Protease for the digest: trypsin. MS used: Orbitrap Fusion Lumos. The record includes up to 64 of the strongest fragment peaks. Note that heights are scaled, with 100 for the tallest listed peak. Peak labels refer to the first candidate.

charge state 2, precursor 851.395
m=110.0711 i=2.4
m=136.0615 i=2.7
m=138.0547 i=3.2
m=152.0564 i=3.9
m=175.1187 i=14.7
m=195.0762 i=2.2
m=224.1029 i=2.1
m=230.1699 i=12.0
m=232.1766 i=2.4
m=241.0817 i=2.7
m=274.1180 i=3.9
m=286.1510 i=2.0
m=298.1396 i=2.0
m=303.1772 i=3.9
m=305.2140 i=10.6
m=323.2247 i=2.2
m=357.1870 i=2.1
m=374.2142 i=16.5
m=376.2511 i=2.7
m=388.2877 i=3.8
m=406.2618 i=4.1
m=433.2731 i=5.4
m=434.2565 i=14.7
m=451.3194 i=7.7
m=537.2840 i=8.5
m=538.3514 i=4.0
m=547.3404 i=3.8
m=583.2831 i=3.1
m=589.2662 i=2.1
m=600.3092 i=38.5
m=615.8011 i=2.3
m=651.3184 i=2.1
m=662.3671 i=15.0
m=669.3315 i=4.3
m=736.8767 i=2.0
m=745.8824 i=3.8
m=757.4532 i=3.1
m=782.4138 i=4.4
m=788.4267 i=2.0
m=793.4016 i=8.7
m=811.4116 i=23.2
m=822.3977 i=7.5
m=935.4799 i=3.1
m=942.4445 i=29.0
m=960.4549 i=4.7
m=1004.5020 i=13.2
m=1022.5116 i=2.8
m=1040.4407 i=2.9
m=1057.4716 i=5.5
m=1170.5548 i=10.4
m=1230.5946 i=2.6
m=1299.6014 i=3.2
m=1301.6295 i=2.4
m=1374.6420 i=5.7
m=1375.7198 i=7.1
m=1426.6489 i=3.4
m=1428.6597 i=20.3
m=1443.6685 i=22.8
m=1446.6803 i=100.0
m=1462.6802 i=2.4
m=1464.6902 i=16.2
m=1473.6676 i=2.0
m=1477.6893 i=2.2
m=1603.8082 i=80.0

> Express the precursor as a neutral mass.
1700.775 Da, from (m/z − 1.00728) × 2.

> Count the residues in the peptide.
The peptide has 11 residues.

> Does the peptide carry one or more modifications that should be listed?
Yes, it carries a TMTpro tag on the N-terminus, carbamidomethylation on C4 and phosphorylation on S6.

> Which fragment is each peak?
ion	m/z
y1 +R	175.1187
y2 +Q	303.1772
y3 +A	374.2142
y5 +PE	600.3092
b1 +[+304.2071]-E	434.2565
b2 +I	547.3404
b3 +D	662.3671
b4 +C[+57.0215]	822.3977
b5 +L	935.4799
y2-NH3	286.1510
y3-NH3	357.1870
y5-NH3	583.2831
y6-H3PO4	669.3315
y7-H3PO4	782.4138
y8-H3PO4	942.4445
y9-H3PO4	1057.4716
y10-H3PO4	1170.5548
b6-H3PO4	1004.5020
b8-H3PO4	1230.5946
b9-H3PO4	1301.6295
a1	406.2618
int. PEA	298.1396
intact tag	305.2140

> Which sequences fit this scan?
[+304.2071]-EIDC[+57.0215]LS[+79.9663]PEAQR (confident, 99%)

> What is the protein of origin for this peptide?
Leucine-rich repeat flightless-interacting protein 1 (Lrrfip1, Q3UZ39), residues 11 to 21.

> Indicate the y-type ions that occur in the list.
y1, y2, y3 and y5.

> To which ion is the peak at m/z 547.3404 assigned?
m/z 547.3404 = b2; the first 2 residues (EI), charge 1+.

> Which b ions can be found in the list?
b1, b2, b3, b4 and b5.